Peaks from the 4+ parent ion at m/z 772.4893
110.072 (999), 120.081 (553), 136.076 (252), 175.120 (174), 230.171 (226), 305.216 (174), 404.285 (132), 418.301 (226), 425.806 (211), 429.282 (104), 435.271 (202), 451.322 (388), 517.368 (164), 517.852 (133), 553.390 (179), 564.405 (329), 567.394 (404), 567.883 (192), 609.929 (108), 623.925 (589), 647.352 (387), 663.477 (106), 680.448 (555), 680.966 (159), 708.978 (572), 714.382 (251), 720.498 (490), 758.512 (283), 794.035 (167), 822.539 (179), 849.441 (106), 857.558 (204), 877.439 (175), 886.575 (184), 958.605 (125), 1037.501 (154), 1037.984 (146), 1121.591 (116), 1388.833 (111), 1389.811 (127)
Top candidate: [TMTpro]-LK[TMTpro]PSVIIGVAGAGPLFTHGVIK[TMTpro], probability 99%
Elemental formula: C127[13C]21H247N29[15N]6O34
Calculated monoisotopic mass: 3085.9201 Da
Error: +2.6 ppm
From protein: NAD-dependent malic enzyme, mitochondrial (Me2, Q99KE1)
Residues the ladder does not order: P3-S4, V5-I6, I7-G8, A12-G13, P14-F16
Peak assignments:
110.072	Imm-H
120.081	Imm-F
305.216	whole tag
418.301	b1
425.806	b2^2
429.282	y5^2
451.322	y1
517.852	b4^2
564.405	y2
623.925	b6^2
663.477	y3
708.978	b8^2
720.498	y4
758.512	b9^2
794.035	b10^2
822.539	b11^2
857.558	y5
886.575	b13^2
958.605	y6

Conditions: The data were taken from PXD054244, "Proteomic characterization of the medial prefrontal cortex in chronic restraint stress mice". This one is from Mus musculus. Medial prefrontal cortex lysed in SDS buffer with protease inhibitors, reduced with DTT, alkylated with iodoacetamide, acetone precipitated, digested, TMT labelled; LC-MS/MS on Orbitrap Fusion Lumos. Sample conditions: material: medial prefrontal cortex. Protein cleavage by trypsin. The measurements were made on Orbitrap Fusion Lumos.